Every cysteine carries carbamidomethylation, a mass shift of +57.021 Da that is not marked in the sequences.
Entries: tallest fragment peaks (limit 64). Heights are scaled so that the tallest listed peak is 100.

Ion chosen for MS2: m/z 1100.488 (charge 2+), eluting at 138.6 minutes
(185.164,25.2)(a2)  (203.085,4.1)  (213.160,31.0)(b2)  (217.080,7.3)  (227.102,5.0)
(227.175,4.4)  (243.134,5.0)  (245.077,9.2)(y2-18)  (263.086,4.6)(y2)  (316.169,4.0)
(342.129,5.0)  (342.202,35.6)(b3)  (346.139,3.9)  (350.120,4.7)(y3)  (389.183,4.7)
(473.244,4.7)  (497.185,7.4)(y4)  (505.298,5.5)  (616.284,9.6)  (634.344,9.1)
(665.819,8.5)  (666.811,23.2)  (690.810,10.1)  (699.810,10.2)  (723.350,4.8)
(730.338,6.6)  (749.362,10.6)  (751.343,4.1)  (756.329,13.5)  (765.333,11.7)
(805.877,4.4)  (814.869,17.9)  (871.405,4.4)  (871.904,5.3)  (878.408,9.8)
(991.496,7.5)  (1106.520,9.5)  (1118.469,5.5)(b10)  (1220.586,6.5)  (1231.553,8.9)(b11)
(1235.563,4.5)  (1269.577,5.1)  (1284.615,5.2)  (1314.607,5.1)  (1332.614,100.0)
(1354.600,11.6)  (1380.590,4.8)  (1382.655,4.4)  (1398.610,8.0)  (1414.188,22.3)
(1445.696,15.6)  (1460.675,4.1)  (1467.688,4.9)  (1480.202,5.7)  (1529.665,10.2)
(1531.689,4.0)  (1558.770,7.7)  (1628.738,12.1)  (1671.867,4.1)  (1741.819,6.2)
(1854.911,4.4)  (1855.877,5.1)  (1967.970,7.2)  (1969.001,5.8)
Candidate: LVESECSQANLVEMIFSED
Estimated confidence: 90%
Modified residues: only the fixed ones
Elemental formula: C92H146N22O36S2
Calculated mass: 2198.9712 Da
Cleavages seen: 7 of 18
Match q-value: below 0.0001
Measured neutral mass: 2198.961 Da

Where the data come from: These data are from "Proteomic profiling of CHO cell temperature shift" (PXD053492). The sample was prepared from Cricetulus griseus. Recorded for this sample: strain: CHO-K1 (monoclonal antibody producing); material: cells; medium: SFM-II; treatment: 37 °C (no shift). The proteins underwent trypsin digestion. Spectra were recorded on Orbitrap Eclipse using HCD fragmentation.